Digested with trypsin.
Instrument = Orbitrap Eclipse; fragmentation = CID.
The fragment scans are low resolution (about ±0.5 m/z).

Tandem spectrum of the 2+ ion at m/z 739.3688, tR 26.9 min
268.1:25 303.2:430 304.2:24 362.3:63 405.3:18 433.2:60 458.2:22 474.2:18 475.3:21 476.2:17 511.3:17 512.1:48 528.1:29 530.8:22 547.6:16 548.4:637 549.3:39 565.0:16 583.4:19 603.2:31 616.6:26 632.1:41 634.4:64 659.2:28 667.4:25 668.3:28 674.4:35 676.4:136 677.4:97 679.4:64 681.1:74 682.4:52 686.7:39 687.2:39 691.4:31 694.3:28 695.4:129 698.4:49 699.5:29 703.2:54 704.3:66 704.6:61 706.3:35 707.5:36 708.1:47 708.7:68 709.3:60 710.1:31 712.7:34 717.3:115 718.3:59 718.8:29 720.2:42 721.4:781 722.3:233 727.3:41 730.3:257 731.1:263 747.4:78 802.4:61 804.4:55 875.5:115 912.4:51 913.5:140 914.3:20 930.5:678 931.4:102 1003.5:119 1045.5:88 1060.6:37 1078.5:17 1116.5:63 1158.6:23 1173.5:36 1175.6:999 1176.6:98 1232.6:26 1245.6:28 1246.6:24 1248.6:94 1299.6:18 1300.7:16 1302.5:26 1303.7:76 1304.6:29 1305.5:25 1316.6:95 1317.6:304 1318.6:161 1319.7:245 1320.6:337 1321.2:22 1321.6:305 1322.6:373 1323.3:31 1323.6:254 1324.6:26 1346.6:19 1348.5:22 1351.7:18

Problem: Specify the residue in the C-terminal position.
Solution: R, arginine.

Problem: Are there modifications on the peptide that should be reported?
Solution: Yes, the peptide has a TMTpro tag on the N-terminus.

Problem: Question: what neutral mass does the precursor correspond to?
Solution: 1476.723 Da, obtained as 2 × (m/z − 1.00728).

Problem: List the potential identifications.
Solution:
- (tmtpro)-GADQAGAQGDGAR (99%)

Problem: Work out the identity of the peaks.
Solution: {"y(3)+": 303.2, "b(1)+": 362.3, "a(2)+": 405.3, "b(2)+": 433.2, "y(5)-NH3+": 458.2, "y(5)+": 475.3, "b(3)+": 548.4, "b(3)+ isotope": 549.3, "y(6)+": 603.2, "y(7)+": 674.4, "b(4)+": 676.4, "b(5)+": 747.4, "y(9)+": 802.4, "b(6)+": 804.4, "b(7)+": 875.5, "y(10)-H2O+": 912.4, "y(10)-NH3+": 913.5, "y(10)-NH3+ isotope": 914.3, "y(10)+": 930.5, "y(10)+ isotope": 931.4, "b(8)+": 1003.5, "y(11)+": 1045.5, "b(9)+": 1060.6, "y(12)+": 1116.5, "b(10)-NH3+": 1158.6, "b(10)+": 1175.6, "b(10)+ isotope": 1176.6, "b(11)+": 1232.6, "b(12)+": 1303.7, "b(12)+ isotope": 1304.6}

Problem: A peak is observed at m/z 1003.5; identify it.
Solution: The ion observed at m/z 1003.5 is b(8)+. It represents the first 8 residues (GADQAGAQ), charge 1+.

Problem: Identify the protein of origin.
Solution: Uncharacterized protein (KY5_5994, A0A291QHD9), residues 16 to 28.